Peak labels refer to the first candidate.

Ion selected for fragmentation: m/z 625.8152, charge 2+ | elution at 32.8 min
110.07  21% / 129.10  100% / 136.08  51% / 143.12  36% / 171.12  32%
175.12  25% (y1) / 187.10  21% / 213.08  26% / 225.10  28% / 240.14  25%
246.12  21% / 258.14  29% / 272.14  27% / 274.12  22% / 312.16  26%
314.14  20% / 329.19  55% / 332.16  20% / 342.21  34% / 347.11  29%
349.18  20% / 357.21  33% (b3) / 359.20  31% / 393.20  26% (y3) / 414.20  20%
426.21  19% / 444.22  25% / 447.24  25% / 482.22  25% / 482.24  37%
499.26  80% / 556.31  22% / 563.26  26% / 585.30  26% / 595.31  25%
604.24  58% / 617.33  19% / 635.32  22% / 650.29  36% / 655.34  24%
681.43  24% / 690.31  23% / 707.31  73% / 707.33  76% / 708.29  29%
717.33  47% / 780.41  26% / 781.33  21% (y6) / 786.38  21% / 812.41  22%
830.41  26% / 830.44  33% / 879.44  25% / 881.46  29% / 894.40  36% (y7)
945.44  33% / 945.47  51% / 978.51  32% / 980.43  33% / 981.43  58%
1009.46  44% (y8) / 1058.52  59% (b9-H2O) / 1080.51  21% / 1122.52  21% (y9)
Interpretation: KLDLIC[+57.0215]DAM[+15.9949]R
Chance of being right: 0.90
Explained intensity: 13%; Backbone bonds with an ion: 6 of 9; Taxon: Mus musculus; Measured neutral mass: 1249.616 Da; Order not shown by the fragments: I5-D7, A8-M9

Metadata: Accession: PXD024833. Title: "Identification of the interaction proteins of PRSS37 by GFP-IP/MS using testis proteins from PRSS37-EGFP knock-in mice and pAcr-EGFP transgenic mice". Taxonomy: Mus musculus. The sample: material: testis; genotype: PRSS37-EGFP knock-in heterozygous; extract: anti-GFP immunoprecipitation. Digestion enzyme: trypsin. The mass spectrometer was TripleTOF 5600.